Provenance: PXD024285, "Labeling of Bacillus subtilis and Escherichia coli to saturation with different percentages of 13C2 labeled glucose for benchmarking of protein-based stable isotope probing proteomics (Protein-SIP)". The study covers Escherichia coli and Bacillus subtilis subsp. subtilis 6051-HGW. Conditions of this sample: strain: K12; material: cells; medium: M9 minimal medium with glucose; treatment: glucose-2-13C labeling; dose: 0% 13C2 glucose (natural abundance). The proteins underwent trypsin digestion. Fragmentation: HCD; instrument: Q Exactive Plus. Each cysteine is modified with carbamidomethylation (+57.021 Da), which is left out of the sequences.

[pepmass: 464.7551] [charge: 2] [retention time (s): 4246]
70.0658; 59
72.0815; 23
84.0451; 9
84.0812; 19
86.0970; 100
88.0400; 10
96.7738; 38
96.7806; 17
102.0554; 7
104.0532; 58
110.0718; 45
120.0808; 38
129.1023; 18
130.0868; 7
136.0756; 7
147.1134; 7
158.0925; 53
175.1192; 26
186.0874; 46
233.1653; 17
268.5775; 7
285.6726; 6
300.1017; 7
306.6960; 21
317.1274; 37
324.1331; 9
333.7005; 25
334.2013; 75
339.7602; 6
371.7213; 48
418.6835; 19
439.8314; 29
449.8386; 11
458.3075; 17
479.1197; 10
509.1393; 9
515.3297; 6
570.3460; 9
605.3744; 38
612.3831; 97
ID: NAMPLLNR (prob. 0.95)
Intensity explained: 47%
Backbone bonds with an ion: 4 of 7
From protein: NAD-dependent malic enzyme (maeA, Q8XAS9)
Residues: 252-259
Protein's organism: Escherichia coli
Neutral mass: 927.496 Da
Order not fixed by the main ion series: N1-A2, L5-N7
Peak identities:
m/z 175.1192: y1
m/z 515.3297: y4
m/z 612.3831: y5
m/z 306.6960: y5²⁺
m/z 186.0874: b2
m/z 317.1274: b3
m/z 300.1017: b3-NH3
m/z 158.0925: a2
m/z 70.0658: imm P
m/z 86.0970: imm L/I
m/z 104.0532: imm M